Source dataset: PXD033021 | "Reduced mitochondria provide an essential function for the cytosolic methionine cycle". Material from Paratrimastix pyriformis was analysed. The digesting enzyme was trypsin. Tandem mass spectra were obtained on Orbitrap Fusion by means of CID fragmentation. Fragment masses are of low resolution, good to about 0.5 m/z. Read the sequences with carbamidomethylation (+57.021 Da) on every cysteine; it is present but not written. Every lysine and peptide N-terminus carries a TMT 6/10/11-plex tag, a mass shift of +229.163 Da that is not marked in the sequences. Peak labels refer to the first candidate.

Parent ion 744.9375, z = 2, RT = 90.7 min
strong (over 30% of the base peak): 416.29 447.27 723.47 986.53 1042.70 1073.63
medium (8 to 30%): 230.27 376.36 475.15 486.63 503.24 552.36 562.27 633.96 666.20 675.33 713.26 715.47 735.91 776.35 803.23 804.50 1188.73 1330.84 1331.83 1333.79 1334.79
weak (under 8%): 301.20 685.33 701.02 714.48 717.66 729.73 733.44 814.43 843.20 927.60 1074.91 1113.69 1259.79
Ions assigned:
- b1, 301.20
- y1, 376.36
- b2, 416.29
- y2, 447.27
- a3, 475.15
- b3, 503.24
- y3, 562.27
- y4, 675.33
- a5, 685.33
- b5, 713.26
- prec-H2O++, 735.91
- y5, 776.35
- b6, 814.43
- b7, 927.60
- y7, 986.53
- b8, 1042.70
- y8, 1073.63
- b9, 1113.69
- y9, 1188.73
Peptide: ADSPITLDAK
Probability correct: 99%
Theoretical neutral mass: 1487.8601 Da
Intensity explained: 69%
Cleavages seen: 8 of 9
Protein match: Uncharacterized protein (PAPYR_4640, A0ABQ8UJE6)
Position in protein: 68-77
Precursor neutral mass: 1487.860 Da
Order taken from the database: P4-I5